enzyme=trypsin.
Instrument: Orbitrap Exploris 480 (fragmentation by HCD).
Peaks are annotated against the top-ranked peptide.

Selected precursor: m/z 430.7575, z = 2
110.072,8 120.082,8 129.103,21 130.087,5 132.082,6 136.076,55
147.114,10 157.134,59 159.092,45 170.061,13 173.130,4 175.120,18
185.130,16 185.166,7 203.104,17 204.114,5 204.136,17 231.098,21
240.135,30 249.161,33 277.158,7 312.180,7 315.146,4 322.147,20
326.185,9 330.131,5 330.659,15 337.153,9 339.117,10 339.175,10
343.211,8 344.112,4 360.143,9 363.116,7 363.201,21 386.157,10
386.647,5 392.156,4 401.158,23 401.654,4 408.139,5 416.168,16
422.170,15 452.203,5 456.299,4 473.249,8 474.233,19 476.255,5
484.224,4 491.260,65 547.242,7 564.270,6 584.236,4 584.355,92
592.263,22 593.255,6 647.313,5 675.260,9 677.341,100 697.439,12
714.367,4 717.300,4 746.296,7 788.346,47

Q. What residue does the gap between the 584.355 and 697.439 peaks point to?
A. Between the peaks lies a gap of 113.084, matching leucine or isoleucine (L/I), for which the residue mass is 113.084.

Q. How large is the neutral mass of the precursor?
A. 859.500 Da, which is the difference m/z − 1.00728 multiplied by 2.

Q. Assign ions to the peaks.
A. 175.120 -> y1 +R | 343.211 -> y3 +PA | 456.299 -> y4 +L | 584.355 -> y6 +GA | 697.439 -> y7 +L | 277.158 -> b2 +YL | 326.185 -> y3-NH3 | 249.161 -> a2 | 136.076 -> imm(Y)

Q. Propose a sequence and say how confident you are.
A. YLGALPAR
Match probability: 99%

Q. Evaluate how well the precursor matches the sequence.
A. The calculated m/z equals 430.7531; accordingly, the error equals +10.3 ppm.

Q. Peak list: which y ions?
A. y1, y3, y4, y6 and y7.

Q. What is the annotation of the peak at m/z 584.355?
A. What appears at m/z 584.355 is y6, namely the last 6 residues (GALPAR), charge 1+.

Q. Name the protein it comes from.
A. SAM-dependent methyltransferase, MraW methylase (DEACI_2523, A0A8S0W8V1), residues 160 to 167.